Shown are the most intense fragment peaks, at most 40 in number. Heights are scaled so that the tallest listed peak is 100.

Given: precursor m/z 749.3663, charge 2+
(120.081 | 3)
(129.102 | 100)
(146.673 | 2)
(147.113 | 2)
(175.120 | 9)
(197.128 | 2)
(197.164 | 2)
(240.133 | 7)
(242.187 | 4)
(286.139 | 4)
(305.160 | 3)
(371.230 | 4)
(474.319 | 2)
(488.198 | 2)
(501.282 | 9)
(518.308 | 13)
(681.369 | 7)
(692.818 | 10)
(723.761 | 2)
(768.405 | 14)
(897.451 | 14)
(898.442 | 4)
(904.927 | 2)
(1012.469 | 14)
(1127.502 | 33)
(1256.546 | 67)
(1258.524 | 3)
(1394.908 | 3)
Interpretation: IKEDDESYPVFR
Probability correct: 0.99
PTMs: none
Elemental formula: C67H100N16O23
Intensity explained: 61%
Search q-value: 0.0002
Measured neutral mass: 1496.718 Da
Fragment ions:
120.08	imm F
175.12	y1
197.13	internal-PV
242.19	b2
305.16	y2-NH3
371.23	b3
488.20	internal-KEDD
501.28	y4-NH3
518.31	y4
681.37	y5
692.82	y11 2+
768.41	y6
897.45	y7
1012.47	y8
1127.50	y9
1256.55	y10

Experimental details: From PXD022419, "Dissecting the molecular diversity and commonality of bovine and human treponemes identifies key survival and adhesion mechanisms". Sample conditions: organism: Treponema pedis; material: cell pellet. Enzyme used for proteolysis: trypsin. Note that the instrument was Q Exactive.